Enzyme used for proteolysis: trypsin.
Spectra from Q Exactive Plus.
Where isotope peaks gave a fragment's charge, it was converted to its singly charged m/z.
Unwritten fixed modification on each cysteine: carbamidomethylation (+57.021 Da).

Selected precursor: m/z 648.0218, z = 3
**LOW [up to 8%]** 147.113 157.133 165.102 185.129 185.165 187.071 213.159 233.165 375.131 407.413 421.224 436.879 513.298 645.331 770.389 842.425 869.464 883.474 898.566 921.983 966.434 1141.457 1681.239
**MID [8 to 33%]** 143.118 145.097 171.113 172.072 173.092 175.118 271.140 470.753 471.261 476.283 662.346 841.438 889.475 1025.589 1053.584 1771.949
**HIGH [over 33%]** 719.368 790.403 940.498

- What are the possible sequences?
  VASGRPGPFAIVAGGETTVR [high, 99%]

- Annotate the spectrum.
  719.368  y7
790.403  y8
940.498  b10
1053.584  b11
889.475  y9
171.113  b2
143.118  a2
1771.949  y18
470.753  b10 2+
662.346  y6
1025.589  a11
476.283  y4
175.118  y1
471.261  b5
921.983  y19 2+
185.165  int IV-CO
213.159  int IV
185.129  int AI
187.071  int GE
157.133  int AI-CO
869.464  b9

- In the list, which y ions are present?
  y1, y4, y6, y7, y8, y9, y18 and y19.

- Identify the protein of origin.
  Putative hydroxypyruvate reductase (ttuD, A0A060HNP5), residues 326 to 345.

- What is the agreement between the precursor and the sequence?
  theoretical_mz=648.0217; error=+0.2 ppm.

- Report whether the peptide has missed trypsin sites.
  No missed cleavages.